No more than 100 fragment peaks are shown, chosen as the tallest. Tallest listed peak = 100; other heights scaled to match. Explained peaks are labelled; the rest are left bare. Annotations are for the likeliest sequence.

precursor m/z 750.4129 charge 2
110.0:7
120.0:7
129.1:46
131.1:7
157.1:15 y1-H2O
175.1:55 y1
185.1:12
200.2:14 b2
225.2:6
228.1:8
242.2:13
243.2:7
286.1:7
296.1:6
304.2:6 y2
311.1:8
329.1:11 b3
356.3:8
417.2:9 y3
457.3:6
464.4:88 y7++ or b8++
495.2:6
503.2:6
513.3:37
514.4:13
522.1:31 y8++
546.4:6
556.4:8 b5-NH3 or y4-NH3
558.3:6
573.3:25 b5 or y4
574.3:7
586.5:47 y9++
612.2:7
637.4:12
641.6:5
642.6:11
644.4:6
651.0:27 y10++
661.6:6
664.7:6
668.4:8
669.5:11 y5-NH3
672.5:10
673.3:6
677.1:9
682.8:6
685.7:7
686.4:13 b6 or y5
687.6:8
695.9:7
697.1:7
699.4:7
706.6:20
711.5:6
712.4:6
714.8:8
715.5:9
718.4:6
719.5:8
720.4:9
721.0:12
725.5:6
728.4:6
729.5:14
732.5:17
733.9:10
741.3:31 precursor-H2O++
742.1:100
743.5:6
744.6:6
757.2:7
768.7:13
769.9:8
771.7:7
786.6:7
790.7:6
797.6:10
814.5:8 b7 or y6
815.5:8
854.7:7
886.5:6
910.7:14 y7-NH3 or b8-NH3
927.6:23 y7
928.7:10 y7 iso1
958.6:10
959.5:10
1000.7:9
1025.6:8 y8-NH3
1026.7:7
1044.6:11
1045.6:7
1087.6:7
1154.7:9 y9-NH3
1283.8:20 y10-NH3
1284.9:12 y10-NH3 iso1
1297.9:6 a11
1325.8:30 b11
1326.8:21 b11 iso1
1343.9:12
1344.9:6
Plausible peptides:
1. AKEEDLQLRLER, 99%
Mods: none | Chemical formula: C63H110N20O22 | Calculated monoisotopic mass: 1498.8104 Da | Share of listed intensity explained: 42% | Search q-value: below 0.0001 | Protein match: Uncharacterized protein (TGME49_258090, S8GBZ2) | Position in protein: 462-473 | Measured neutral mass: 1498.811 Da

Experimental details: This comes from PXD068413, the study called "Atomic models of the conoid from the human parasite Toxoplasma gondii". Material from Toxoplasma gondii was analysed. The peptides result from digestion with trypsin. Instrument: Orbitrap Eclipse. Fragments were measured at unit resolution, so match them within 0.5 m/z.